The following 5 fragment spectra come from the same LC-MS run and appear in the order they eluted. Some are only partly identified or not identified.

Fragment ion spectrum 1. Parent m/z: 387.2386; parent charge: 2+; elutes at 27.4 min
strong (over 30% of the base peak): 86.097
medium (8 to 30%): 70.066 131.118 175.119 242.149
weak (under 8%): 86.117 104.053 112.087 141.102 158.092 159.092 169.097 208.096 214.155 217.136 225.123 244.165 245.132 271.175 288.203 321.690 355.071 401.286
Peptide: ALGMLLR
Certainty: 0.25
Close rivals: MIGALLR - 0.20; something unlisted - 0.55
The fragments do not clearly separate these candidates.
Matched peaks under the best match:
m/z 86.10: imm L/I
m/z 104.05: imm M
m/z 112.09: imm R-NH3
m/z 158.09: y1-NH3
m/z 175.12: y1
m/z 214.16: a3
m/z 217.14: ML-CO internal
m/z 242.15: b3
m/z 245.13: ML internal
m/z 271.18: y2-NH3
m/z 288.20: y2
m/z 401.29: y3

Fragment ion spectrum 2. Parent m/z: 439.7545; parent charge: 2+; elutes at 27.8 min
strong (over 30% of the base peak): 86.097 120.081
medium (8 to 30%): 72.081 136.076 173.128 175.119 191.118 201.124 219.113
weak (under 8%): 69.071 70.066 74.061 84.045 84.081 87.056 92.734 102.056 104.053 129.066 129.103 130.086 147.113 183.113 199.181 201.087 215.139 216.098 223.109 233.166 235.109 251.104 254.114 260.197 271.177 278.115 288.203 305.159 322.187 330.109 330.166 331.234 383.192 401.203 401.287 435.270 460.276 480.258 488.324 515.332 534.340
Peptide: FASLEALK
Certainty: 0.50
Close rivals: something unlisted - 0.50
Matched peaks:
m/z 84.05: imm E-H2O
m/z 84.08: imm K-NH3
m/z 86.10: imm L/I
m/z 102.06: imm E
m/z 120.08: imm F
m/z 129.10: y1-H2O
m/z 130.09: y1-NH3
m/z 147.11: y1
m/z 173.13: SL-CO internal
m/z 183.11: SL-H2O internal
m/z 191.12: a2
m/z 201.09: EA internal
m/z 201.12: SL internal
m/z 219.11: b2
m/z 260.20: y2
m/z 322.19: y6-NH3^2+
m/z 330.17: SLE internal
m/z 331.23: y3
m/z 401.20: ASLE internal
m/z 460.28: y4

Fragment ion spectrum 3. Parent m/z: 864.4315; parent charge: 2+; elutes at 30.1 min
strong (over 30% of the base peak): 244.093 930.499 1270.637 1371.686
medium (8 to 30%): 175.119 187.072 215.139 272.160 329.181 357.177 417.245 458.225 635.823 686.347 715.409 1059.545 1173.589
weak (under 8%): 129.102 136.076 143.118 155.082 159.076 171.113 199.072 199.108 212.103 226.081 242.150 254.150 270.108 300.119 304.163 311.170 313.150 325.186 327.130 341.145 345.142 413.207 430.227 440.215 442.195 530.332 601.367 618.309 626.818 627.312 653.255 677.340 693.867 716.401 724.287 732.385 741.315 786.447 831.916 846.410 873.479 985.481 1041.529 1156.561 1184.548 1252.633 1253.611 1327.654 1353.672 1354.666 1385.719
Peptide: AGDLTTDAIVPNDAQAR
Certainty: 0.70
Close rivals: something unlisted - 0.30
Matched peaks:
m/z 159.08: DA-CO internal
m/z 175.12: y1
m/z 187.07: DA internal
m/z 212.10: PN internal
m/z 215.14: LT internal
m/z 226.08: b3-H2O
m/z 244.09: b3
m/z 311.17: VPN internal
m/z 327.13: PND internal
m/z 329.18: a4
m/z 357.18: b4
m/z 430.23: a5
m/z 440.22: b5-H2O
m/z 458.23: b5
m/z 626.82: y12-H2O^2+
m/z 627.31: y12-NH3^2+
m/z 635.82: y12^2+
m/z 677.34: y13-H2O^2+
m/z 686.35: y13^2+
m/z 1252.63: y12-H2O
m/z 1253.61: y12-NH3
m/z 1270.64: y12
m/z 1353.67: y13-H2O
m/z 1354.67: y13-H2O isotope
m/z 1371.69: y13

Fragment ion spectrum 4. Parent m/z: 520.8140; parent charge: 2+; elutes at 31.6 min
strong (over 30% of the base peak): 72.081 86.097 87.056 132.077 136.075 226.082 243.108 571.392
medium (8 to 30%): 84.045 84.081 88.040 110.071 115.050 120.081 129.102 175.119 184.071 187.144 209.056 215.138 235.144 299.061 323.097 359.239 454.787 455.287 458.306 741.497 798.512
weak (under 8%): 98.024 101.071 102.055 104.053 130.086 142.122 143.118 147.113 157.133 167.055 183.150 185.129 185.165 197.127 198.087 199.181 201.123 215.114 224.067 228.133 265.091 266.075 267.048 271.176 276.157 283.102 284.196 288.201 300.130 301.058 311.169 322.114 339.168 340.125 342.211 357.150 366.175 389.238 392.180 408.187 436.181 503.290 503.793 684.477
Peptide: not identified

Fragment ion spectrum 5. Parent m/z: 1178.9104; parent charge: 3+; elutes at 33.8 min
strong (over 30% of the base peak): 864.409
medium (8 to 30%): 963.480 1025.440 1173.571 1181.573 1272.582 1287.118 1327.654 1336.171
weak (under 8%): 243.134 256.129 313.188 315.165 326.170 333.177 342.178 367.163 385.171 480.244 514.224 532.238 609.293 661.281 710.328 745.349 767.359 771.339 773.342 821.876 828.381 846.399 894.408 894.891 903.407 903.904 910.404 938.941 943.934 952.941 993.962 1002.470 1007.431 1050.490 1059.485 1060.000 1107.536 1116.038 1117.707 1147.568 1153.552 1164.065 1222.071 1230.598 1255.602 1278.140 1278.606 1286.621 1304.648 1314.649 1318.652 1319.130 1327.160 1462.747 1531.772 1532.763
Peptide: ETLEYHHDKHHNTYVVNLNNLVPGTEFEGK
Certainty: 0.98
Close rivals: n/a
Molecular formula: C157H232N44O50
Matched peaks:
m/z 243.13: LE internal
m/z 256.13: PGT internal
m/z 313.19: VVN internal
m/z 315.17: y3-H2O
m/z 326.17: b3-H2O
m/z 333.18: y3
m/z 342.18: NLN internal
m/z 385.17: PGTE internal
m/z 480.24: y4
m/z 532.24: PGTEF internal
m/z 609.29: y5
m/z 661.28: PGTEFE internal
m/z 710.33: y6
m/z 745.35: a6
m/z 767.36: y7
m/z 771.34: b12^2+
m/z 773.34: b6
m/z 821.88: b13^2+
m/z 846.40: y8-H2O
m/z 864.41: y8
m/z 894.41: b14-H2O^2+
m/z 894.89: b14-NH3^2+
m/z 903.41: b14^2+
m/z 903.90: b14^2+ isotope
m/z 910.40: b7
m/z 943.93: b15-H2O^2+
m/z 952.94: b15^2+
m/z 963.48: y9
m/z 993.96: b16-NH3^2+
m/z 1002.47: b16^2+
m/z 1007.43: b8-H2O
m/z 1025.44: b8
m/z 1050.49: b17-H2O^2+
m/z 1059.49: b17^2+
m/z 1107.54: b18-NH3^2+
m/z 1116.04: b18^2+
m/z 1164.07: b19-H2O^2+
m/z 1173.57: y11-NH3
m/z 1272.58: b10-H2O
m/z 1286.62: b21^2+
m/z 1287.12: b21^2+ isotope
m/z 1304.65: y12
m/z 1327.16: b22-H2O^2+
m/z 1327.65: b22-NH3^2+
m/z 1336.17: b22^2+
m/z 1531.77: y14
m/z 1532.76: y14 isotope

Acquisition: The peptides result from digestion with trypsin. Instrument | Q Exactive.